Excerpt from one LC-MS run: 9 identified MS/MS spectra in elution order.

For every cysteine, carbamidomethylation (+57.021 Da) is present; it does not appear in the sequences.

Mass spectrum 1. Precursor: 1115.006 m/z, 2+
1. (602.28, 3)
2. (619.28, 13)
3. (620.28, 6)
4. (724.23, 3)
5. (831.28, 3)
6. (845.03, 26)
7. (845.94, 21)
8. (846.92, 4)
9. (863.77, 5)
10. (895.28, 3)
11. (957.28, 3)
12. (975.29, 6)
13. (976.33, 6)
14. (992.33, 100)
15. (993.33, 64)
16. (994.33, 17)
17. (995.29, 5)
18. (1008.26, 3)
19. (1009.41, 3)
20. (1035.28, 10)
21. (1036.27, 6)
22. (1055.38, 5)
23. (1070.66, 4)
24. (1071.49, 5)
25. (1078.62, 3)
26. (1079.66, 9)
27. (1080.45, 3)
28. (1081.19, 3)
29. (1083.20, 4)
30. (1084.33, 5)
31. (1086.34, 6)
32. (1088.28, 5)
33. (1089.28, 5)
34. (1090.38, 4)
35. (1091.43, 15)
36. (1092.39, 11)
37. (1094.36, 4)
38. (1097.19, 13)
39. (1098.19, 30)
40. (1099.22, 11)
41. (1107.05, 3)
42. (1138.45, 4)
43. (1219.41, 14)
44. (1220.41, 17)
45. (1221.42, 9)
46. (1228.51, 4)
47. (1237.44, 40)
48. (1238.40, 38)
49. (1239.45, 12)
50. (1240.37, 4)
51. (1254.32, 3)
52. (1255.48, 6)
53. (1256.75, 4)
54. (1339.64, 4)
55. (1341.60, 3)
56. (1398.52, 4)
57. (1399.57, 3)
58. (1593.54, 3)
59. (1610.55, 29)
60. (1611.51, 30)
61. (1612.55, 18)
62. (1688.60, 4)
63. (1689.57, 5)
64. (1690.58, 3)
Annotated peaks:
724.23,y6
895.28,y8
992.33,y9
1091.43,y10
1341.60,y12
1398.52,y13
1610.55,y15
619.28,b5
831.28,b7
1138.45,b10
1237.44,b11
1593.54,y15-NH3
602.28,b5-NH3
957.28,b9-H2O
1219.41,b11-H2O
1220.41,b11-NH3
620.28,b5 M+1
993.33,y9 M+1
1092.39,y10 M+1
1221.42,b11-NH3 M+1
1238.40,b11 M+1
1399.57,y13 M+1
1611.51,y15 M+1
Best match: VDQYLPDGSYVPGNNNSFDK (prob. 0.90)
Calculated monoisotopic mass: 2228.0022 Da

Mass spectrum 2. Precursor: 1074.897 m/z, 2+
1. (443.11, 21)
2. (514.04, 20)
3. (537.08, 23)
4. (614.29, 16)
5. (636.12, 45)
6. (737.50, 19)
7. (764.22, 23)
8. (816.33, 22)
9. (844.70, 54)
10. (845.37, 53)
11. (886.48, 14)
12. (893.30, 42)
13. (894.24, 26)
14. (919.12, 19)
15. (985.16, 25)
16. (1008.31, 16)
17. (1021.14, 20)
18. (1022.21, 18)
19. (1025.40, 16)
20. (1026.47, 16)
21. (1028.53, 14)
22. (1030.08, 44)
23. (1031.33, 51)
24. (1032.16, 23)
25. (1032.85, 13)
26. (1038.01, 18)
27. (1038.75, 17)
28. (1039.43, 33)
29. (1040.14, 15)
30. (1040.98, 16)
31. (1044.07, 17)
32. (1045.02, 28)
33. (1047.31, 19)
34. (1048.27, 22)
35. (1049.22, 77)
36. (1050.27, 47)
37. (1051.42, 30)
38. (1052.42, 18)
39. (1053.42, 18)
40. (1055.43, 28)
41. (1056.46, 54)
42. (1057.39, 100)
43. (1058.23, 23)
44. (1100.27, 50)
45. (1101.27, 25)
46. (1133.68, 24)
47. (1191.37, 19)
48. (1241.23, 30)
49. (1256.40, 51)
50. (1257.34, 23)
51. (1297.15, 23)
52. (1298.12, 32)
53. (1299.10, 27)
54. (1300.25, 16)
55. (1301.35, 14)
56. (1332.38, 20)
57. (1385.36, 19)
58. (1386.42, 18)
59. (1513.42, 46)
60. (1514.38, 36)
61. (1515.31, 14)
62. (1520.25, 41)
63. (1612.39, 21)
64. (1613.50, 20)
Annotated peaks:
1100.27,y9
1256.40,y11
1385.36,y12
1513.42,y14
1612.39,y15
537.08,b4
636.12,b5
764.22,b7
893.30,b8
1049.22,b10
1031.33,b10-H2O
894.24,b8 M+1
1032.16,b10-H2O M+1
1050.27,b10 M+1
1101.27,y9 M+1
1257.34,y11 M+1
1386.42,y12 M+1
1514.38,y14 M+1
1613.50,y15 M+1
Best match: DYEEVGAEGVEGEDDDEEY (prob. 0.90)
Calculated monoisotopic mass: 2147.7815 Da

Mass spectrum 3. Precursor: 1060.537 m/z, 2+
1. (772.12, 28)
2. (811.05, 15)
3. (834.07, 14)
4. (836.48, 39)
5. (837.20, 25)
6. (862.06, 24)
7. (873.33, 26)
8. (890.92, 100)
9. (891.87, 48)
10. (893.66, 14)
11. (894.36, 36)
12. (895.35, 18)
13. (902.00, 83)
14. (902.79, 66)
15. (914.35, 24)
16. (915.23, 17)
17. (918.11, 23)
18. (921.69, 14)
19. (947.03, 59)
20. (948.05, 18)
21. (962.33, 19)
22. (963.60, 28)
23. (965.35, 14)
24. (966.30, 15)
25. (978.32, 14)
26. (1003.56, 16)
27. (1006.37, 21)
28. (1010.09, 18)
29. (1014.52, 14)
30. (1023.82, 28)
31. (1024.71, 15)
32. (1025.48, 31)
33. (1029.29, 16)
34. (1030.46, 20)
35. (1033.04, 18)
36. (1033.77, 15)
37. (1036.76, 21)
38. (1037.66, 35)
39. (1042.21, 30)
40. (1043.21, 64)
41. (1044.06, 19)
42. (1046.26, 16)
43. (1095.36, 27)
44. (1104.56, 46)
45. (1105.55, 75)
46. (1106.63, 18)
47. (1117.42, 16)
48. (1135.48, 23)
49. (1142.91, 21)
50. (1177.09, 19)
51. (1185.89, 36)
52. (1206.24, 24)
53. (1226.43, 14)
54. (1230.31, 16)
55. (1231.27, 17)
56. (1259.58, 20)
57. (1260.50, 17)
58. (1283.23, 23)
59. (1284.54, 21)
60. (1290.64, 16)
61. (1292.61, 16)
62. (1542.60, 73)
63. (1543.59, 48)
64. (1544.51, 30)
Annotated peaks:
914.35,y8
1226.43,y12
837.20,b8
894.36,b9
965.35,b10
1135.48,b12
1117.42,b12-H2O
895.35,b9 M+1
915.23,y8 M+1
Best match: HIEEASGLGAVAAGAYALYEK (prob. 0.90)
Calculated monoisotopic mass: 2119.0586 Da

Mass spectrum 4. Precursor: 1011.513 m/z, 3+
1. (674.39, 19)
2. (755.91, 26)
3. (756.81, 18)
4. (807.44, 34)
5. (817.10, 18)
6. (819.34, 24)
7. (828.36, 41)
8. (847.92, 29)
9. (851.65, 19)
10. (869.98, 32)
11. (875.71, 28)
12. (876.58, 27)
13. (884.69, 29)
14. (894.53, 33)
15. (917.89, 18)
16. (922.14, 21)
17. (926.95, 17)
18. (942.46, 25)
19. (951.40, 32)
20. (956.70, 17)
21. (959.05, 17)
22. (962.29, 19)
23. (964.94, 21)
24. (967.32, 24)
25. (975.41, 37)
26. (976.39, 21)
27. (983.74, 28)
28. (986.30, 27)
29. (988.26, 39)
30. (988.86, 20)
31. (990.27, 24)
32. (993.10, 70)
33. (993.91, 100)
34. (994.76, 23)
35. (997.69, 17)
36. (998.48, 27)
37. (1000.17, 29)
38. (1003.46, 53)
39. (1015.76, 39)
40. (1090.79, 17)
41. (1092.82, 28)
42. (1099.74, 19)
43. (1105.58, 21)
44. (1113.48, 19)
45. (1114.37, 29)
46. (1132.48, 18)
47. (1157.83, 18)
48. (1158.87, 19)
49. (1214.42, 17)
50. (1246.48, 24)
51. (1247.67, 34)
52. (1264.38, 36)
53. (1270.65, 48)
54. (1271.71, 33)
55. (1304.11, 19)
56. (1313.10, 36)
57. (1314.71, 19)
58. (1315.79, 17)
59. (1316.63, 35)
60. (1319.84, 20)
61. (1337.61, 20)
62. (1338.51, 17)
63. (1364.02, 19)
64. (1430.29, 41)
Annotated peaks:
807.44,y7
1003.46,y9
1132.48,y10
1246.48,y11
1314.71,b12
828.36,b15++
951.40,b17++
1015.76,b18++
1113.48,b20++
1264.38,b23++
1337.61,b24++
1315.79,b12 M+1
Best match: QNTTVDKPEEATVIEMNEPVSLTFALR (prob. 0.90)
Calculated monoisotopic mass: 3031.5172 Da

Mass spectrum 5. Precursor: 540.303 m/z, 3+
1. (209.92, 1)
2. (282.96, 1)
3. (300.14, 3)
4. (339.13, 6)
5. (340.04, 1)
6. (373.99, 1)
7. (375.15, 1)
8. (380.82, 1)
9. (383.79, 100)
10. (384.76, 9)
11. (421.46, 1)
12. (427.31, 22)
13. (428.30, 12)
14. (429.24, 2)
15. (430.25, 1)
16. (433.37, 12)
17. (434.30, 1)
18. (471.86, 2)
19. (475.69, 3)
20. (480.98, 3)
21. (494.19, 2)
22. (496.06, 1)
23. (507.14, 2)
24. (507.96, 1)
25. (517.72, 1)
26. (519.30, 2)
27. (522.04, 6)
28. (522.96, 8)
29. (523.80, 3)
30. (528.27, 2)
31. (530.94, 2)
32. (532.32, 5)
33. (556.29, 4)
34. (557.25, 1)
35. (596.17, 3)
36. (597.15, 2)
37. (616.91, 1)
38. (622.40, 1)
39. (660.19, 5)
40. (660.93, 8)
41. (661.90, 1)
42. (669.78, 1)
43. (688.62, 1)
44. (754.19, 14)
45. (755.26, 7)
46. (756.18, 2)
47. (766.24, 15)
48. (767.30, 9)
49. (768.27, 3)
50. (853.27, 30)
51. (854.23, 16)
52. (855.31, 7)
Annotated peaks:
556.29,y5
766.24,y7
383.79,y7++
433.37,y8++
660.19,y12++
300.14,b2
754.19,b6
853.27,b7
427.31,b7++
475.69,b8++
532.32,b9++
596.17,b10++
557.25,y5 M+1
755.26,b6 M+1
767.30,y7 M+1
854.23,b7 M+1
Best match: IWPEDLVPLQPVGR (prob. 0.90)
Calculated monoisotopic mass: 1617.8879 Da

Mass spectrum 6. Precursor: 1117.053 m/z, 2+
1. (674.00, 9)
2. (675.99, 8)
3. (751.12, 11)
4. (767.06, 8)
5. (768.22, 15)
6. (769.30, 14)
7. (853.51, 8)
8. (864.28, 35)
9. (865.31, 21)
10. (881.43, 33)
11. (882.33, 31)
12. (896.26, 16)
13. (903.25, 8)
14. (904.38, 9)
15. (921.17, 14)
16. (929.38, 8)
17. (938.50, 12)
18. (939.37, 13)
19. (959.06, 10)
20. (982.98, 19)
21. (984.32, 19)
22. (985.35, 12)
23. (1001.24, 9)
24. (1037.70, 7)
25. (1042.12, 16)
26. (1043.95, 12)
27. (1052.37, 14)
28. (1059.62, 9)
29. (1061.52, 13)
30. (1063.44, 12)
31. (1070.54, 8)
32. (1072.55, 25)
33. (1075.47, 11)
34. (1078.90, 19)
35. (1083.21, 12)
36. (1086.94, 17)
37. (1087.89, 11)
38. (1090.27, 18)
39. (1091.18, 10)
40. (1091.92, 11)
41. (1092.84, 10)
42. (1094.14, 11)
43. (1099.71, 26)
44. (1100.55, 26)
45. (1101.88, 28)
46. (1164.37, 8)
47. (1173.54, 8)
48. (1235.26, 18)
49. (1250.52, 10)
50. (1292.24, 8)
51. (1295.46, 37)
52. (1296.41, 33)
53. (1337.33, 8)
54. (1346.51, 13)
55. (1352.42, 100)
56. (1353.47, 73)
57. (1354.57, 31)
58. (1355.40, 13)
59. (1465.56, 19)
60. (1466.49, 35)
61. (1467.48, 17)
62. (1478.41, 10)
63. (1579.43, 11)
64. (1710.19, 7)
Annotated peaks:
896.26,y8
1295.46,y12
1352.42,y13
1465.56,y14
768.22,b6
881.43,b7
1250.52,b11
751.12,b6-NH3
864.28,b7-NH3
865.31,b7-NH3 M+1
1296.41,y12 M+1
1353.47,y13 M+1
Best match: YFNVMILGPSQSPYEGGVFK (prob. 0.90)
Calculated monoisotopic mass: 2232.0925 Da

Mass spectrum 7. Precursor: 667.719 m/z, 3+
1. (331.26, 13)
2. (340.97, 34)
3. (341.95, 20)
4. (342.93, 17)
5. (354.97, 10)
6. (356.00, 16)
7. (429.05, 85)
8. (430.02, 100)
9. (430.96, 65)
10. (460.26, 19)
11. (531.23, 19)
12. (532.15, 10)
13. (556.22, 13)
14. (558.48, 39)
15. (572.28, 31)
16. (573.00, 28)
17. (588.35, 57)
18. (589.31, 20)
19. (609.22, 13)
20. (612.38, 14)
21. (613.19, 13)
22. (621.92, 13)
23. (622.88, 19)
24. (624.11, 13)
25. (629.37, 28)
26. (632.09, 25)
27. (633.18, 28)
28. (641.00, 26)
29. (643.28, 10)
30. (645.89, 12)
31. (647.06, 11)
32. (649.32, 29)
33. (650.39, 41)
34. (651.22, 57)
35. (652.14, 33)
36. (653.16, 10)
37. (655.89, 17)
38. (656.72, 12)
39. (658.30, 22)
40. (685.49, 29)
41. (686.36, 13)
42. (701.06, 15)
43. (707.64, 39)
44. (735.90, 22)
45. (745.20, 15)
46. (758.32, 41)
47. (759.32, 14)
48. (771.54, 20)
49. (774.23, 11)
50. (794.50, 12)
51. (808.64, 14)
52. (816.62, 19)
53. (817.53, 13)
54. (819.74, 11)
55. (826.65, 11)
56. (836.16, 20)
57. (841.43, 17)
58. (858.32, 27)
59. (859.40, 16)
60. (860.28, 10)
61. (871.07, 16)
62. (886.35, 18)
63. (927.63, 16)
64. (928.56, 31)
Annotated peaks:
331.26,y3
460.26,y4
531.23,y5
588.35,y6
758.32,y8
886.35,y9
572.28,y12++
621.92,y13++
871.07,y18++
858.32,b8
558.48,b11++
651.22,b13++
707.64,b14++
735.90,b15++
771.54,b16++
841.43,b8-NH3
589.31,y6 M+1
859.40,b8 M+1
Best match: LFASNILVSGLQGLGAEIAK (prob. 0.99)
Calculated monoisotopic mass: 2000.1306 Da

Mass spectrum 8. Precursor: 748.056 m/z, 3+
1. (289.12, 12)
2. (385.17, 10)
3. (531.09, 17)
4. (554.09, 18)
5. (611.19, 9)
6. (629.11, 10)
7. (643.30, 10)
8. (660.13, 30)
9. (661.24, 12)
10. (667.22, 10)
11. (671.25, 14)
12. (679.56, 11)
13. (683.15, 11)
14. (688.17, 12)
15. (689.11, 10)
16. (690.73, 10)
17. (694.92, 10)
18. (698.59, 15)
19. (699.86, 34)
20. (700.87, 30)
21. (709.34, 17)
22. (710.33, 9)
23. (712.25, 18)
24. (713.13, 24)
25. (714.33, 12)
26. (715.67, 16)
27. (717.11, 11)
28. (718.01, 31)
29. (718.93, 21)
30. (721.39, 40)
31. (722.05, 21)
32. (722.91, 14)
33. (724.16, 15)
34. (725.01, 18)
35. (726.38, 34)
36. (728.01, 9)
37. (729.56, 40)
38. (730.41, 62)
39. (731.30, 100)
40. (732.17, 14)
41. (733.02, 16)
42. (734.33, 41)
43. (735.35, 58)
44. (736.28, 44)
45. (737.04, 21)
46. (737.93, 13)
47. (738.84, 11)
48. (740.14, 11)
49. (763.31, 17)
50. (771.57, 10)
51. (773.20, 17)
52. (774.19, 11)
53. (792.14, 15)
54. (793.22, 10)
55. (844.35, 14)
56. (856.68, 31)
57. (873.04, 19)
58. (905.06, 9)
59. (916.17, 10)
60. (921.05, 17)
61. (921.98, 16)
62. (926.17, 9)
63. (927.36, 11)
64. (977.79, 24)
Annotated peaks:
289.12,y2
531.09,y4
660.13,y5
844.35,y7
873.04,y14++
385.17,b4
699.86,b12++
735.35,b13++
792.14,b14++
856.68,b15++
977.79,b17++
726.38,b13-H2O++
643.30,b11++ or y5-NH3
661.24,y5 M+1
Best match: LAAEILMQNWDIALEELNR (prob. 0.90)
Calculated monoisotopic mass: 2241.1464 Da

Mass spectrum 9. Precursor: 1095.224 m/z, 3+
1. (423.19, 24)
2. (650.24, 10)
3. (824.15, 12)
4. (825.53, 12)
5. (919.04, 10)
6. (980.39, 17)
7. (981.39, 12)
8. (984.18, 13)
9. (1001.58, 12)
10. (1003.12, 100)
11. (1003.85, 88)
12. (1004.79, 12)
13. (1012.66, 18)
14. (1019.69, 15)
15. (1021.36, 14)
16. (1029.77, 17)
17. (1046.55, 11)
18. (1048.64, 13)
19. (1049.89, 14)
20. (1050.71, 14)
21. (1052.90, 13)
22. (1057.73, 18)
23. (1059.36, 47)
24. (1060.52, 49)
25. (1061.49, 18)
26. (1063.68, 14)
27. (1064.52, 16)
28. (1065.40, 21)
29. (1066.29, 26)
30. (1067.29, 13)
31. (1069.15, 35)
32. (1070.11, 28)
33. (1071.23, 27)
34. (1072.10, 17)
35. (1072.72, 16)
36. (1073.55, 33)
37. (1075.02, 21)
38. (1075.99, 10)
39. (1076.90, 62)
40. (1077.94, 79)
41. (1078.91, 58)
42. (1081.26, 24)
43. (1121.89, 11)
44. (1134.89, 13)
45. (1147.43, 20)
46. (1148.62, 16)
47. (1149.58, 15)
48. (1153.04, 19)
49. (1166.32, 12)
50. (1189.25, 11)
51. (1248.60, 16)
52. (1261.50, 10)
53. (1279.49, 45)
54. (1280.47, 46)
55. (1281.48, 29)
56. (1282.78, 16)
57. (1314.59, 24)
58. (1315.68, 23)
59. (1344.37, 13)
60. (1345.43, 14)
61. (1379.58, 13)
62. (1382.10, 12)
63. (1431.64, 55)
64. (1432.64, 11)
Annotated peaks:
423.19,y3
650.24,y6
1147.43,y10
1003.12,y17++
1059.36,y18++
1314.59,y23++
980.39,b9
1166.32,b11
1279.49,b12
1012.66,b18++
1069.15,b19++
1431.64,b26++
1261.50,b12-H2O
981.39,b9 M+1
1148.62,y10 M+1
Best match: EAVEVEPILDALPNLEQYIYCSSAGVYLK (prob. 0.90)
Calculated monoisotopic mass: 3282.6370 Da

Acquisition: Cleavage enzyme: trypsin. MS/MS fragmentation: CID. Low-resolution MS/MS; allow 0.5 m/z on fragment masses.